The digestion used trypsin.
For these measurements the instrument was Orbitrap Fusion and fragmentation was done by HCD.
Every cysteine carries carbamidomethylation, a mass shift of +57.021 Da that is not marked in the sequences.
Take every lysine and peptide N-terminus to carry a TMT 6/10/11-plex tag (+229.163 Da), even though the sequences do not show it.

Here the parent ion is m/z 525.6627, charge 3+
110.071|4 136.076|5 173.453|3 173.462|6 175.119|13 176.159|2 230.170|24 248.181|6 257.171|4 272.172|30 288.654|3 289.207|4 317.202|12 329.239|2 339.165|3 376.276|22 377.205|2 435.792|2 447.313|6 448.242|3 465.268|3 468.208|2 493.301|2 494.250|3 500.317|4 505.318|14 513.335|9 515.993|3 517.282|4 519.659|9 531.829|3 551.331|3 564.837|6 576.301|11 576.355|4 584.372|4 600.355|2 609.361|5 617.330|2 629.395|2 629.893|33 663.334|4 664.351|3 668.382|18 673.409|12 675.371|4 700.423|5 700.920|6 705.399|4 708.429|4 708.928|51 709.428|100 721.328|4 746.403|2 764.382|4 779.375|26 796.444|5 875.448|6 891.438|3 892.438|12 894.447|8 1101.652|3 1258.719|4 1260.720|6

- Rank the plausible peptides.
  - SPVKEEAK - firm, 99%

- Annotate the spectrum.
  230.170 = tag ion, 289.207 = a1, 317.202 = b1, 376.276 = y1, 435.792 = b4++, 447.313 = y2, 500.317 = b5++, 519.659 = parent-H2O+++, 531.829 = y5++, 564.837 = b6++, 576.355 = y3, 600.355 = b7++, 629.893 = y7++, 705.399 = y4

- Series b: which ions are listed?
  b1, b4, b5, b6 and b7.

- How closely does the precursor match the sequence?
  From the calculated m/z, 525.6622, an error of +0.9 ppm follows.